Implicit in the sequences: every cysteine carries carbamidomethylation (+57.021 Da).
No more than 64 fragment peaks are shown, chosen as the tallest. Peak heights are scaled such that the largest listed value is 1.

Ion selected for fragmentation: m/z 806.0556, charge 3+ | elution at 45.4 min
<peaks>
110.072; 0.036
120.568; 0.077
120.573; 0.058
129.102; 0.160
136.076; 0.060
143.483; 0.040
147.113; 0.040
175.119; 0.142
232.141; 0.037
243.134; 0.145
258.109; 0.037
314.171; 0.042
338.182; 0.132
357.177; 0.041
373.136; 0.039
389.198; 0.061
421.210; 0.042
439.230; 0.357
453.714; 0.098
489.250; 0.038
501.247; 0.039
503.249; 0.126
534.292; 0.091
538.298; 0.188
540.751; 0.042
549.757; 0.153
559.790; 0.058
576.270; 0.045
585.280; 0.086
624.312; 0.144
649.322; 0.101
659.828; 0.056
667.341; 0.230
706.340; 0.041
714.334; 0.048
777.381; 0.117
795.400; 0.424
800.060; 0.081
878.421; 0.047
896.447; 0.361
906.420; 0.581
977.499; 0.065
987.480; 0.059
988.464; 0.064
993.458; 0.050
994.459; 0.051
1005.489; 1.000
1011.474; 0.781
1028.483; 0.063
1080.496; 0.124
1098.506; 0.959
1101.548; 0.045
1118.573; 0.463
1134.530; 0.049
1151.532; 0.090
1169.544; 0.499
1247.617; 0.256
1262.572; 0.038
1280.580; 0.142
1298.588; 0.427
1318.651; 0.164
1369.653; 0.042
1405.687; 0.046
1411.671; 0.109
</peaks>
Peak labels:
ion	m/z
Y immonium	136.076
y1	175.119
EL internal	243.134
QE internal	258.109
IEA internal	314.171
y2	338.182
LDQ internal	357.177
DQE internal	373.136
b3	421.210
y3	439.230
b7++	453.714
b8++	503.249
b4	534.292
y4	538.298
y9-H2O++	540.751
y9++	549.757
b9++	559.790
y10-H2O++	576.270
y10++	585.280
b10++	624.312
b5	649.322
b11++	659.828
y5	667.341
y12++	706.340
b6	777.381
y6	795.400
parent-H2O+++	800.060
a7	878.421
y7	896.447
b7	906.420
a8	977.499
b8-H2O	987.480
b8-NH3	988.464
y8-H2O	993.458
y8-H2O isotope	994.459
b8	1005.489
y8	1011.474
y9-H2O	1080.496
y9	1098.506
b9-NH3	1101.548
b9	1118.573
y10-H2O	1151.532
y10	1169.544
b10	1247.617
y11-H2O	1280.580
y11	1298.588
b11	1318.651
b12	1405.687
y12	1411.671
Best candidate: KYELDQEVIEASN[+0.9840]TQEVTYR (near certain)
Elemental formula: C104H162N26O40
Precursor mass error: +0.3 ppm
Explained intensity: 92%
Cleavages seen: 17 of 19
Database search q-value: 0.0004
From protein: Chromosome condensation protein dpy-27 (dpy-27, P48996)
Position in protein: 585-604
Taxon: Caenorhabditis elegans
Neutral mass: 2415.145 Da
Order taken from the database: K1-E3

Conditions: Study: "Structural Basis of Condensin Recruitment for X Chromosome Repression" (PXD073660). organism=Caenorhabditis elegans. The study asks how the C. elegans dosage compensation condensin IDC is recruited to the X chromosomes and identifies SDC-3 as an adaptor binding the DPY-27 elbow. Purified recombinant condensin IDC subcomplexes and SDC-3 fragments were cross-linked with BS3 and analysed by cross-linking mass spectrometry to support cryo-EM structural modelling. Proteins were digested with trypsin. Instrument | Orbitrap Ascend.